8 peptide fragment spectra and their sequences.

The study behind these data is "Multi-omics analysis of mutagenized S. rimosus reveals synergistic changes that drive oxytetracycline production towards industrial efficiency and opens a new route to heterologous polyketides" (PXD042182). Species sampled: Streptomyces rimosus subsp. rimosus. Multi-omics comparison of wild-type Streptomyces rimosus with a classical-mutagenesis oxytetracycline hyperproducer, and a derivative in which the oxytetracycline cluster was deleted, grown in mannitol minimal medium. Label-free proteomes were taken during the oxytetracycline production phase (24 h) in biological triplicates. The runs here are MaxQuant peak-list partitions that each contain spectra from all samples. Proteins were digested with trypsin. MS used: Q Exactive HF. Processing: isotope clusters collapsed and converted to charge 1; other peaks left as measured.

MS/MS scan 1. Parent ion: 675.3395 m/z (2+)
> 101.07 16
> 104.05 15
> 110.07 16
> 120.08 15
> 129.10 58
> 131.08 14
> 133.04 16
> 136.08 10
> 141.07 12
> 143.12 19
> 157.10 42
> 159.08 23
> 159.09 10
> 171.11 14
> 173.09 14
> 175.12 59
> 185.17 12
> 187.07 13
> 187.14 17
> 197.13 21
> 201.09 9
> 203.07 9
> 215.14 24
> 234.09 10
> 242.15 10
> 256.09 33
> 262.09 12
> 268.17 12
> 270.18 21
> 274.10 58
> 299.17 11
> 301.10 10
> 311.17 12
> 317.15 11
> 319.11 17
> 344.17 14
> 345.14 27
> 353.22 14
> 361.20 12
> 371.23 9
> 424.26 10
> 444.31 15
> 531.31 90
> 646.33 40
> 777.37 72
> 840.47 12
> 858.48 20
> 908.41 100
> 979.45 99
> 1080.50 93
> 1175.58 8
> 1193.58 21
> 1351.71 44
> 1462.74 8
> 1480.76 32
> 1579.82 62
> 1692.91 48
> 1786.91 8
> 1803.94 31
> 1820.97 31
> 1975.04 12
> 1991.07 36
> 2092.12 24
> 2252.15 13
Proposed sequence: GVLTAMMDGLWR
Match probability: 0.99
Modifications: none
Calculated monoisotopic mass: 1348.6632 Da
Protein's organism: Streptomyces rimosus
Fragment ions:
> 101.07 16 "?"
> 104.05 15 "imm M"
> 110.07 16 "?"
> 120.08 15 "?"
> 129.10 58 "a2"
> 131.08 14 "?"
> 133.04 16 "?"
> 136.08 10 "?"
> 141.07 12 "?"
> 143.12 19 "int. GL-CO"
> 157.10 42 "b2"
> 159.08 23 "?"
> 159.09 10 "imm W"
> 171.11 14 "int. GL"
> 173.09 14 "int. TA"
> 175.12 59 "y1"
> 185.17 12 "?"
> 187.07 13 "?"
> 187.14 17 "int. LT-CO"
> 197.13 21 "int. LT-H2O"
> 201.09 9 "?"
> 203.07 9 "?"
> 215.14 24 "int. LT"
> 234.09 10 "?"
> 242.15 10 "?"
> 256.09 33 "?"
> 262.09 12 "?"
> 268.17 12 "?"
> 270.18 21 "b3"
> 274.10 58 "?"
> 299.17 11 "?"
> 301.10 10 "?"
> 311.17 12 "?"
> 317.15 11 "?"
> 319.11 17 "?"
> 344.17 14 "y2-NH3"
> 345.14 27 "?"
> 353.22 14 "b4-H2O"
> 361.20 12 "y2"
> 371.23 9 "b4"
> 424.26 10 "b5-H2O"
> 444.31 15 "?"
> 531.31 90 "y4"
> 646.33 40 "y5"
> 777.37 72 "y6"
> 840.47 12 "?"
> 858.48 20 "?"
> 908.41 100 "y7"
> 979.45 99 "y8"
> 1080.50 93 "y9"
> 1175.58 8 "?"
> 1193.58 21 "y10"
> 1351.71 44 "?"
> 1462.74 8 "?"
> 1480.76 32 "?"
> 1579.82 62 "?"
> 1692.91 48 "?"
> 1786.91 8 "?"
> 1803.94 31 "?"
> 1820.97 31 "?"
> 1975.04 12 "?"
> 1991.07 36 "?"
> 2092.12 24 "?"
> 2252.15 13 "?"

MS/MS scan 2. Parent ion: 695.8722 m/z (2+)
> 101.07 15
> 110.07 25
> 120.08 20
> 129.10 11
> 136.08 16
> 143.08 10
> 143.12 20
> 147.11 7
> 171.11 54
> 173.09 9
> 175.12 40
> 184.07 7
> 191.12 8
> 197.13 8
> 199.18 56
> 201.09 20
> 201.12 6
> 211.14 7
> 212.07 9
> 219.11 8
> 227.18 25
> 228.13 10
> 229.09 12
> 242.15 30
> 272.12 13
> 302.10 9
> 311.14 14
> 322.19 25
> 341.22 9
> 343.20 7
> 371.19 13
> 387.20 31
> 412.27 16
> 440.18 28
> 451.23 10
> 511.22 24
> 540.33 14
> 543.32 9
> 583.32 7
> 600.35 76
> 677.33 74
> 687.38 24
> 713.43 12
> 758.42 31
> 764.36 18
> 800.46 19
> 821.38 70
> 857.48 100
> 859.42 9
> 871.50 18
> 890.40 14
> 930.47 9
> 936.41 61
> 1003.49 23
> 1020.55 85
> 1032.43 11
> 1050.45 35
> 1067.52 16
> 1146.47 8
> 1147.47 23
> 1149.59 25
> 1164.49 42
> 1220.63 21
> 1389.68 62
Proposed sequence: VAAEYGSLPQTVR
Match probability: 0.99
Modifications: none
Calculated monoisotopic mass: 1389.7252 Da
Protein's organism: Streptomyces rimosus
Fragment ions:
> 101.07 15 "imm Q"
> 110.07 25 "?"
> 120.08 20 "?"
> 129.10 11 "?"
> 136.08 16 "imm Y"
> 143.08 10 "?"
> 143.12 20 "a2"
> 147.11 7 "?"
> 171.11 54 "b2"
> 173.09 9 "?"
> 175.12 40 "y1"
> 184.07 7 "?"
> 191.12 8 "?"
> 197.13 8 "?"
> 199.18 56 "?"
> 201.09 20 "?"
> 201.12 6 "?"
> 211.14 7 "?"
> 212.07 9 "?"
> 219.11 8 "?"
> 227.18 25 "?"
> 228.13 10 "?"
> 229.09 12 "?"
> 242.15 30 "b3"
> 272.12 13 "int. AAE"
> 302.10 9 "?"
> 311.14 14 "?"
> 322.19 25 "?"
> 341.22 9 "?"
> 343.20 7 "a4"
> 371.19 13 "b4"
> 387.20 31 "?"
> 412.27 16 "?"
> 440.18 28 "?"
> 451.23 10 "?"
> 511.22 24 "?"
> 540.33 14 "?"
> 543.32 9 "?"
> 583.32 7 "y5-NH3"
> 600.35 76 "y5"
> 677.33 74 "?"
> 687.38 24 "?"
> 713.43 12 "y6"
> 758.42 31 "?"
> 764.36 18 "?"
> 800.46 19 "y7"
> 821.38 70 "?"
> 857.48 100 "y8"
> 859.42 9 "?"
> 871.50 18 "?"
> 890.40 14 "?"
> 930.47 9 "?"
> 936.41 61 "?"
> 1003.49 23 "?"
> 1020.55 85 "y9"
> 1032.43 11 "?"
> 1050.45 35 "?"
> 1067.52 16 "?"
> 1146.47 8 "?"
> 1147.47 23 "?"
> 1149.59 25 "y10"
> 1164.49 42 "?"
> 1220.63 21 "y11"
> 1389.68 62 "?"

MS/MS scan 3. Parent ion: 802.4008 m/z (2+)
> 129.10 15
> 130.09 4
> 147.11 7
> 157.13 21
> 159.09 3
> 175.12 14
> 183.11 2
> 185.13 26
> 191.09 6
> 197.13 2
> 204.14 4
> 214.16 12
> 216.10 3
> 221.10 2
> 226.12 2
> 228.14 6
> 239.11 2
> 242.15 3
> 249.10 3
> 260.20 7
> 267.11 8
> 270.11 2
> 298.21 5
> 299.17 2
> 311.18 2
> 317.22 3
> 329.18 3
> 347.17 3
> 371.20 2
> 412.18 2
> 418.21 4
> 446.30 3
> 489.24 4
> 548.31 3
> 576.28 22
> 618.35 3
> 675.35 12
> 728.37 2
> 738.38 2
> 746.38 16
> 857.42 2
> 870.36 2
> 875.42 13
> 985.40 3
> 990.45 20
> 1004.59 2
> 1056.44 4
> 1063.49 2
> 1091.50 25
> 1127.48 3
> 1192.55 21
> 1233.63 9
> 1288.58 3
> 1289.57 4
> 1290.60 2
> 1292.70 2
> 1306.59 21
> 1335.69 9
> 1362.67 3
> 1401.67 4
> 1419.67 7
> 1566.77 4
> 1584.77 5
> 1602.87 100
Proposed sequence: ALLNTTDEAVSAAGDR
Match probability: 0.99
Modifications: none
Calculated monoisotopic mass: 1602.7849 Da
Protein's organism: Streptomyces rimosus
Fragment ions:
> 129.10 15 "?"
> 130.09 4 "?"
> 147.11 7 "?"
> 157.13 21 "a2"
> 159.09 3 "?"
> 175.12 14 "y1"
> 183.11 2 "?"
> 185.13 26 "b2"
> 191.09 6 "?"
> 197.13 2 "?"
> 204.14 4 "?"
> 214.16 12 "?"
> 216.10 3 "int. NT"
> 221.10 2 "?"
> 226.12 2 "?"
> 228.14 6 "int. LN"
> 239.11 2 "?"
> 242.15 3 "?"
> 249.10 3 "?"
> 260.20 7 "?"
> 267.11 8 "?"
> 270.11 2 "?"
> 298.21 5 "b3"
> 299.17 2 "?"
> 311.18 2 "?"
> 317.22 3 "?"
> 329.18 3 "int. LNT"
> 347.17 3 "y3"
> 371.20 2 "?"
> 412.18 2 "?"
> 418.21 4 "y4"
> 446.30 3 "?"
> 489.24 4 "y5"
> 548.31 3 "?"
> 576.28 22 "y6"
> 618.35 3 "?"
> 675.35 12 "y7"
> 728.37 2 "y8-H2O"
> 738.38 2 "?"
> 746.38 16 "y8"
> 857.42 2 "y9-H2O"
> 870.36 2 "?"
> 875.42 13 "y9"
> 985.40 3 "?"
> 990.45 20 "y10"
> 1004.59 2 "?"
> 1056.44 4 "?"
> 1063.49 2 "?"
> 1091.50 25 "y11"
> 1127.48 3 "?"
> 1192.55 21 "y12"
> 1233.63 9 "?"
> 1288.58 3 "y13-H2O"
> 1289.57 4 "y13-NH3"
> 1290.60 2 "?"
> 1292.70 2 "?"
> 1306.59 21 "y13"
> 1335.69 9 "?"
> 1362.67 3 "?"
> 1401.67 4 "y14-H2O"
> 1419.67 7 "y14"
> 1566.77 4 "?"
> 1584.77 5 "?"
> 1602.87 100 "?"

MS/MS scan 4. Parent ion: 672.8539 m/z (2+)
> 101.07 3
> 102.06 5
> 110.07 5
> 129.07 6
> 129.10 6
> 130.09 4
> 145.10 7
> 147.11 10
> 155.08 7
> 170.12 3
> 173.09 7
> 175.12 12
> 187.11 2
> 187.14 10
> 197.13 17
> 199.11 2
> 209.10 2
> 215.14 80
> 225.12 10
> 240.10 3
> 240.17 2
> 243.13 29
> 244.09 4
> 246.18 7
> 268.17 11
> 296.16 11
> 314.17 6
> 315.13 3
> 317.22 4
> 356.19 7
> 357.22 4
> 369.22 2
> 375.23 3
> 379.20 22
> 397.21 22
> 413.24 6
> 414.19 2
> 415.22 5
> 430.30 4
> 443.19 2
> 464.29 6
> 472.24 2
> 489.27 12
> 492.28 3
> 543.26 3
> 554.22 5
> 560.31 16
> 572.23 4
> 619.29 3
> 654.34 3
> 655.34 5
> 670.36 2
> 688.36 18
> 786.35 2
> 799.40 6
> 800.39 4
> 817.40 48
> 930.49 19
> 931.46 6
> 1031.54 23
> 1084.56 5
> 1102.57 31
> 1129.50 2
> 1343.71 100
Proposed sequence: EIATIEQANEVK
Match probability: 0.99
Modifications: none
Calculated monoisotopic mass: 1343.6933 Da
Protein's organism: Streptomyces rimosus
Fragment ions:
> 101.07 3 "imm Q"
> 102.06 5 "a1"
> 110.07 5 "?"
> 129.07 6 "?"
> 129.10 6 "y1-H2O"
> 130.09 4 "y1-NH3"
> 145.10 7 "int. AT-CO"
> 147.11 10 "y1"
> 155.08 7 "int. AT-H2O"
> 170.12 3 "?"
> 173.09 7 "int. AT"
> 175.12 12 "?"
> 187.11 2 "?"
> 187.14 10 "?"
> 197.13 17 "?"
> 199.11 2 "?"
> 209.10 2 "?"
> 215.14 80 "a2"
> 225.12 10 "b2-H2O"
> 240.10 3 "?"
> 240.17 2 "?"
> 243.13 29 "b2"
> 244.09 4 "int. NE"
> 246.18 7 "y2"
> 268.17 11 "?"
> 296.16 11 "b3-H2O"
> 314.17 6 "b3"
> 315.13 3 "int. ANE"
> 317.22 4 "?"
> 356.19 7 "?"
> 357.22 4 "y3-H2O"
> 369.22 2 "?"
> 375.23 3 "y3"
> 379.20 22 "?"
> 397.21 22 "b4-H2O"
> 413.24 6 "?"
> 414.19 2 "?"
> 415.22 5 "b4"
> 430.30 4 "?"
> 443.19 2 "int. EQAN"
> 464.29 6 "?"
> 472.24 2 "y4-NH3"
> 489.27 12 "y4"
> 492.28 3 "?"
> 543.26 3 "?"
> 554.22 5 "?"
> 560.31 16 "y5"
> 572.23 4 "?"
> 619.29 3 "?"
> 654.34 3 "?"
> 655.34 5 "?"
> 670.36 2 "y6-H2O"
> 688.36 18 "y6"
> 786.35 2 "?"
> 799.40 6 "y7-H2O"
> 800.39 4 "y7-NH3"
> 817.40 48 "y7"
> 930.49 19 "y8"
> 931.46 6 "?"
> 1031.54 23 "y9"
> 1084.56 5 "y10-H2O"
> 1102.57 31 "y10"
> 1129.50 2 "?"
> 1343.71 100 "?"

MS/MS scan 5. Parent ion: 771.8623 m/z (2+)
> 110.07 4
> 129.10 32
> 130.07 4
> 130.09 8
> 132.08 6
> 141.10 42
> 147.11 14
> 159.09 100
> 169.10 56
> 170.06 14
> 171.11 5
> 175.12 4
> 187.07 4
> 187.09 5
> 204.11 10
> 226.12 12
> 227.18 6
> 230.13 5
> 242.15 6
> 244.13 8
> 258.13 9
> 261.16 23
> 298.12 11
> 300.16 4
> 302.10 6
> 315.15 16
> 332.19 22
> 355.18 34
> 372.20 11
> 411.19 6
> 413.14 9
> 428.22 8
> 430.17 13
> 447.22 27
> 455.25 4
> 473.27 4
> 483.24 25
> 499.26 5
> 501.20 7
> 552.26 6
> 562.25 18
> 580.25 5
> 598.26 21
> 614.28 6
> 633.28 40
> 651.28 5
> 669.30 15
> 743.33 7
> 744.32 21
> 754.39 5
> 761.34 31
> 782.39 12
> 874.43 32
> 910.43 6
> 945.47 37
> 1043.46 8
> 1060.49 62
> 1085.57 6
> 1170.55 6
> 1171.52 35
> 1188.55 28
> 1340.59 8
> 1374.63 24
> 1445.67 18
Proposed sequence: PAWQDALQADDANK
Match probability: 0.90
Modifications: none
Calculated monoisotopic mass: 1541.7110 Da
Fragment ions:
> 110.07 4 "?"
> 129.10 32 "y1-H2O"
> 130.07 4 "?"
> 130.09 8 "y1-NH3"
> 132.08 6 "?"
> 141.10 42 "a2"
> 147.11 14 "y1"
> 159.09 100 "imm W"
> 169.10 56 "b2"
> 170.06 14 "?"
> 171.11 5 "?"
> 175.12 4 "?"
> 187.07 4 "int. DA"
> 187.09 5 "?"
> 204.11 10 "?"
> 226.12 12 "?"
> 227.18 6 "?"
> 230.13 5 "int. AW-CO"
> 242.15 6 "int. LQ"
> 244.13 8 "y2-NH3"
> 258.13 9 "int. AW"
> 261.16 23 "y2"
> 298.12 11 "?"
> 300.16 4 "int. DAL"
> 302.10 6 "int. ADD"
> 315.15 16 "int. WQ"
> 332.19 22 "y3"
> 355.18 34 "b3"
> 372.20 11 "?"
> 411.19 6 "?"
> 413.14 9 "?"
> 428.22 8 "int. QDAL"
> 430.17 13 "?"
> 447.22 27 "y4"
> 455.25 4 "?"
> 473.27 4 "?"
> 483.24 25 "b4"
> 499.26 5 "?"
> 501.20 7 "?"
> 552.26 6 "?"
> 562.25 18 "y5"
> 580.25 5 "b5-H2O"
> 598.26 21 "b5"
> 614.28 6 "?"
> 633.28 40 "y6"
> 651.28 5 "?"
> 669.30 15 "b6"
> 743.33 7 "y7-H2O"
> 744.32 21 "y7-NH3"
> 754.39 5 "a7"
> 761.34 31 "y7"
> 782.39 12 "b7"
> 874.43 32 "y8"
> 910.43 6 "?"
> 945.47 37 "y9"
> 1043.46 8 "y10-NH3"
> 1060.49 62 "y10"
> 1085.57 6 "?"
> 1170.55 6 "y11-H2O"
> 1171.52 35 "y11-NH3"
> 1188.55 28 "y11"
> 1340.59 8 "?"
> 1374.63 24 "y12"
> 1445.67 18 "y13"

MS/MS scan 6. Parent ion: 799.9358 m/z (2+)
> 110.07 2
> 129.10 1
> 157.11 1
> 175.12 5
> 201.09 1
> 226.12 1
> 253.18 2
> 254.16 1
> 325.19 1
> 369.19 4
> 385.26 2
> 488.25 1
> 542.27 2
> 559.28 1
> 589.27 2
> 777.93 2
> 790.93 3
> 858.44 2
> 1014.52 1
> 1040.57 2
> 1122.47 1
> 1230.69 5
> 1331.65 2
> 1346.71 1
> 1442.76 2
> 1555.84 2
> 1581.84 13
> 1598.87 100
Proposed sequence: RPDTTAVVTVPWTR
Match probability: 0.90
Modifications: none
Calculated monoisotopic mass: 1597.8576 Da
Protein's organism: Streptomyces rimosus
Fragment ions:
> 110.07 2 "?"
> 129.10 1 "?"
> 157.11 1 "y1-H2O"
> 175.12 5 "y1"
> 201.09 1 "?"
> 226.12 1 "?"
> 253.18 2 "?"
> 254.16 1 "b2"
> 325.19 1 "?"
> 369.19 4 "b3"
> 385.26 2 "?"
> 488.25 1 "?"
> 542.27 2 "y4-NH3"
> 559.28 1 "?"
> 589.27 2 "?"
> 777.93 2 "?"
> 790.93 3 "precursor-H2O^2+"
> 858.44 2 "?"
> 1014.52 1 "?"
> 1040.57 2 "b10"
> 1122.47 1 "?"
> 1230.69 5 "y11"
> 1331.65 2 "?"
> 1346.71 1 "?"
> 1442.76 2 "y13"
> 1555.84 2 "?"
> 1581.84 13 "?"
> 1598.87 100 "precursor"

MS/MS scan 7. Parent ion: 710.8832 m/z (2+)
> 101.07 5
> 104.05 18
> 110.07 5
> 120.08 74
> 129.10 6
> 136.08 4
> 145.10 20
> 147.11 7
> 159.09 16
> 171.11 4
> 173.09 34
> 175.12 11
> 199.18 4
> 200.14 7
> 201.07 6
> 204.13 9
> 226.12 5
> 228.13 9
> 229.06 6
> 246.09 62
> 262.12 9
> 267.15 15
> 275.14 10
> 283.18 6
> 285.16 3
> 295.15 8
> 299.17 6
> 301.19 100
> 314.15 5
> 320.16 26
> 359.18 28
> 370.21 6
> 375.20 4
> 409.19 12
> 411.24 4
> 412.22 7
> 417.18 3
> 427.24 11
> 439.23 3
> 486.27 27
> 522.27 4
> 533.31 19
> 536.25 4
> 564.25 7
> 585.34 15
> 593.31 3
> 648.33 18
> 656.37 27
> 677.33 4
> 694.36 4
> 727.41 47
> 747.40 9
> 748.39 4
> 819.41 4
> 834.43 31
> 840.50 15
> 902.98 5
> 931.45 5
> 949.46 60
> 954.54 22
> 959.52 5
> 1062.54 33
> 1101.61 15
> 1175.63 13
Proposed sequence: TAFFNLAAVGQPGK
Match probability: 0.99
Modifications: none
Calculated monoisotopic mass: 1419.7510 Da
Protein's organism: Streptomyces rimosus
Fragment ions:
> 101.07 5 "imm Q"
> 104.05 18 "?"
> 110.07 5 "?"
> 120.08 74 "imm F"
> 129.10 6 "y1-H2O"
> 136.08 4 "?"
> 145.10 20 "a2"
> 147.11 7 "y1"
> 159.09 16 "?"
> 171.11 4 "int. AV"
> 173.09 34 "b2"
> 175.12 11 "?"
> 199.18 4 "?"
> 200.14 7 "int. NL-CO"
> 201.07 6 "?"
> 204.13 9 "y2"
> 226.12 5 "int. QP"
> 228.13 9 "int. NL"
> 229.06 6 "?"
> 246.09 62 "?"
> 262.12 9 "int. FN"
> 267.15 15 "int. FF-CO"
> 275.14 10 "?"
> 283.18 6 "y3-H2O"
> 285.16 3 "int. VGQ"
> 295.15 8 "int. FF"
> 299.17 6 "int. NLA"
> 301.19 100 "y3"
> 314.15 5 "?"
> 320.16 26 "b3"
> 359.18 28 "?"
> 370.21 6 "int. NLAA"
> 375.20 4 "?"
> 409.19 12 "int. FFN"
> 411.24 4 "y4-H2O"
> 412.22 7 "y4-NH3"
> 417.18 3 "?"
> 427.24 11 "?"
> 439.23 3 "?"
> 486.27 27 "y5"
> 522.27 4 "int. FFNL"
> 533.31 19 "?"
> 536.25 4 "?"
> 564.25 7 "b5-NH3"
> 585.34 15 "y6"
> 593.31 3 "?"
> 648.33 18 "?"
> 656.37 27 "y7"
> 677.33 4 "b6-NH3"
> 694.36 4 "b6"
> 727.41 47 "y8"
> 747.40 9 "?"
> 748.39 4 "?"
> 819.41 4 "b8-NH3"
> 834.43 31 "?"
> 840.50 15 "y9"
> 902.98 5 "?"
> 931.45 5 "?"
> 949.46 60 "?"
> 954.54 22 "y10"
> 959.52 5 "?"
> 1062.54 33 "?"
> 1101.61 15 "y11"
> 1175.63 13 "?"

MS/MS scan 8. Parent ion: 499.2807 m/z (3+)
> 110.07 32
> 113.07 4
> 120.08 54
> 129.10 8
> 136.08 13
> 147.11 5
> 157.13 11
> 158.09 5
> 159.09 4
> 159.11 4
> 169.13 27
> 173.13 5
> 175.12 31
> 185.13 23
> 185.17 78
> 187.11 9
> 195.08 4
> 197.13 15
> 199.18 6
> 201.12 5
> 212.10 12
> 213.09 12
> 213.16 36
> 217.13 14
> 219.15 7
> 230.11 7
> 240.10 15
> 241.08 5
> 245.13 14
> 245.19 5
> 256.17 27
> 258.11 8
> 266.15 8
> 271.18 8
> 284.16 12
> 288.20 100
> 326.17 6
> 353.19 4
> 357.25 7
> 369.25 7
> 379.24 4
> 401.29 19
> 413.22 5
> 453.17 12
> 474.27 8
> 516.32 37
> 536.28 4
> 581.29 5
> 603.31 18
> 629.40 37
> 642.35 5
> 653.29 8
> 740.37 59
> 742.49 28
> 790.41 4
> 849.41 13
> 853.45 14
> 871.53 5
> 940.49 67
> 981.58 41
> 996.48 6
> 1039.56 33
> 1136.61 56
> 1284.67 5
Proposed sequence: IVFPVSIHEADLR
Match probability: 0.99
Modifications: none
Calculated monoisotopic mass: 1494.8195 Da
Protein's organism: Streptomyces rimosus
Fragment ions:
> 110.07 32 "imm H"
> 113.07 4 "?"
> 120.08 54 "imm F"
> 129.10 8 "?"
> 136.08 13 "?"
> 147.11 5 "?"
> 157.13 11 "?"
> 158.09 5 "y1-NH3"
> 159.09 4 "?"
> 159.11 4 "int. VS-CO"
> 169.13 27 "int. PV-CO"
> 173.13 5 "int. SI-CO"
> 175.12 31 "y1"
> 185.13 23 "?"
> 185.17 78 "a2"
> 187.11 9 "int. VS"
> 195.08 4 "?"
> 197.13 15 "int. PV"
> 199.18 6 "?"
> 201.12 5 "int. SI"
> 212.10 12 "?"
> 213.09 12 "?"
> 213.16 36 "b2"
> 217.13 14 "int. FP-CO"
> 219.15 7 "?"
> 230.11 7 "?"
> 240.10 15 "?"
> 241.08 5 "?"
> 245.13 14 "int. FP"
> 245.19 5 "?"
> 256.17 27 "?"
> 258.11 8 "?"
> 266.15 8 "int. PVS-H2O"
> 271.18 8 "y2-NH3"
> 284.16 12 "int. PVS"
> 288.20 100 "y2"
> 326.17 6 "?"
> 353.19 4 "?"
> 357.25 7 "?"
> 369.25 7 "?"
> 379.24 4 "?"
> 401.29 19 "?"
> 413.22 5 "?"
> 453.17 12 "int. HEAD"
> 474.27 8 "y4"
> 516.32 37 "?"
> 536.28 4 "?"
> 581.29 5 "?"
> 603.31 18 "y5"
> 629.40 37 "?"
> 642.35 5 "y11^2+"
> 653.29 8 "?"
> 740.37 59 "y6"
> 742.49 28 "?"
> 790.41 4 "?"
> 849.41 13 "?"
> 853.45 14 "y7"
> 871.53 5 "?"
> 940.49 67 "y8"
> 981.58 41 "?"
> 996.48 6 "?"
> 1039.56 33 "y9"
> 1136.61 56 "y10"
> 1284.67 5 "?"